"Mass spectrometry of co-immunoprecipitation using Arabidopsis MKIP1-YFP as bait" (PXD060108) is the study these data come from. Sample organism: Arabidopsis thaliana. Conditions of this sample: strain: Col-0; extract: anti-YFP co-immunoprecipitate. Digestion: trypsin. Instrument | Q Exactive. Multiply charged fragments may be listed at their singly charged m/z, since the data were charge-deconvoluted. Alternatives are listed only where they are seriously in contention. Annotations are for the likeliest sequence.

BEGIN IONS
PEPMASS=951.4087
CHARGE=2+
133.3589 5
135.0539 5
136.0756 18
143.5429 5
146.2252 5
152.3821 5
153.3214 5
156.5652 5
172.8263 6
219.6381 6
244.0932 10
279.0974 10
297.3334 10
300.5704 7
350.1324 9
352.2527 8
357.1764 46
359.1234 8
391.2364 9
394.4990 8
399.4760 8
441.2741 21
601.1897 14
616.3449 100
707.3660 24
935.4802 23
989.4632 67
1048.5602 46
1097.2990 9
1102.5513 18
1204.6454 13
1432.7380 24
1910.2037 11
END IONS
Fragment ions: y3 = 391.2364, y5 = 616.3449, y8 = 989.4632, y9 = 1102.5513, b3 = 350.1324, imm Y = 136.0756
Best hit: GEYDGDYIEEDPQIMK
Probability: 90%
Other candidates: none
Modifications: none | Molecular formula: C82H120N18O32S | Monoisotopic mass: 1900.8037 Da | Mass error: -0.4 ppm | Intensity explained: 39% | Backbone bonds with an ion: 5 of 15 | Order not shown by the fragments: G1-Y3, D4-Y7, E9-D11, P12-Q13, I14-K16